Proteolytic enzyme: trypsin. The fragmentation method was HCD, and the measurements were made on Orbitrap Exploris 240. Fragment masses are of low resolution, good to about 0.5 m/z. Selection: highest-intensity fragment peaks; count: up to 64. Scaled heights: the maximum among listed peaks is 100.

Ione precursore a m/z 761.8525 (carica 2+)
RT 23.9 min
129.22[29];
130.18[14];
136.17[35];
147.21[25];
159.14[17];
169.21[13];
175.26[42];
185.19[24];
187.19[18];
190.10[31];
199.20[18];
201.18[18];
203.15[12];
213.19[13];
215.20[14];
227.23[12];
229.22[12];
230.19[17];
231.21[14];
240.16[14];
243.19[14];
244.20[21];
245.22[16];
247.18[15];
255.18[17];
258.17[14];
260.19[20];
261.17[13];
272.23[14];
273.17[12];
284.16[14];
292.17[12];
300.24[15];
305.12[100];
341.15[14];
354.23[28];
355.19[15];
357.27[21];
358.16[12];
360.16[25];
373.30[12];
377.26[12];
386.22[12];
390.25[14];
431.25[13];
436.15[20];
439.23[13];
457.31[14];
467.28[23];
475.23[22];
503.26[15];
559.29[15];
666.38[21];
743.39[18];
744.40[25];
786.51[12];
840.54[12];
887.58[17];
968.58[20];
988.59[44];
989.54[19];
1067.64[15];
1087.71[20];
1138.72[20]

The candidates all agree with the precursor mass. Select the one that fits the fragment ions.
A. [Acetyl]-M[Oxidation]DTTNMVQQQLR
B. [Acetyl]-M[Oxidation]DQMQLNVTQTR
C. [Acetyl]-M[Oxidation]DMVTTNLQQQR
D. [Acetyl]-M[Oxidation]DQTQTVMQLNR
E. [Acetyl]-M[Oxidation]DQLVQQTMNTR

(C)
Matches among the b and y ions: 5 for A, 4 for B, 10 for C, 5 for D and 5 for E.

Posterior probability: 0.99
Assigned peaks: 175.26 (y1), 190.10 (b1), 305.12 (b2), 431.25 (y3), 436.15 (b3), 559.29 (y4), 786.51 (y6), 887.58 (y7), 988.59 (y8), 989.54 (y8 isotope), 1087.71 (y9)